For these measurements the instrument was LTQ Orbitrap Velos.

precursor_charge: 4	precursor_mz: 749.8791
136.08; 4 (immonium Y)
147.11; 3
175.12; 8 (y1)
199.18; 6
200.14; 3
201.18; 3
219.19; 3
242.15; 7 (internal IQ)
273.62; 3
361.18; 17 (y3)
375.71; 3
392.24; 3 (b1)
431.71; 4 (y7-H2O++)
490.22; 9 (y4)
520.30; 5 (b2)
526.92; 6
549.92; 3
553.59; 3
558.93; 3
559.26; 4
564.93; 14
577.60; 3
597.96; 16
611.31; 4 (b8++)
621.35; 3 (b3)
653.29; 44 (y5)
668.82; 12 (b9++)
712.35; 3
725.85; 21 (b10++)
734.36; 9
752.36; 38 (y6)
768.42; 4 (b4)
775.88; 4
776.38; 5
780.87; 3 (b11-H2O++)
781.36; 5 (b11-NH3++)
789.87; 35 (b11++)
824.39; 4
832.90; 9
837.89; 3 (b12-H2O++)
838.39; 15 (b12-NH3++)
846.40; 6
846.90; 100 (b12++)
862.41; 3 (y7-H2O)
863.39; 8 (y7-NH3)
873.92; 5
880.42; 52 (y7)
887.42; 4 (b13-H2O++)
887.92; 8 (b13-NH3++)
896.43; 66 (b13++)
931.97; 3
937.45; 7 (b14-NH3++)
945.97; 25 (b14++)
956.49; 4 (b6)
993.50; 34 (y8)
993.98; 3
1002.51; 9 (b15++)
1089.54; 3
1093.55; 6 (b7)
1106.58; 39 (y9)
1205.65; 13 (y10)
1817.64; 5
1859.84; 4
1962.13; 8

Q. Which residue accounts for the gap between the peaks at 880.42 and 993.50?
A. Peak-to-peak difference 113.08; matches leucine or isoleucine (L/I), residue mass 113.08.

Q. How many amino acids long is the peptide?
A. It has 23 residues.

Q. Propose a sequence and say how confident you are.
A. (+304.21)-SQTFSTHQDNQNVVLIQVYEGER
Posterior probability: 0.99
Close rivals: nothing close

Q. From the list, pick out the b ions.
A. b1, b2, b3, b4, b6, b7, b8, b9, b10, b11, b12, b13, b14 and b15.

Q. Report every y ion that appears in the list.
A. y1, y3, y4, y5, y6, y7, y8, y9 and y10.

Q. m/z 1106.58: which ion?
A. m/z 1106.58 = y9; the last 9 residues (LIQVYEGER), charge 1+.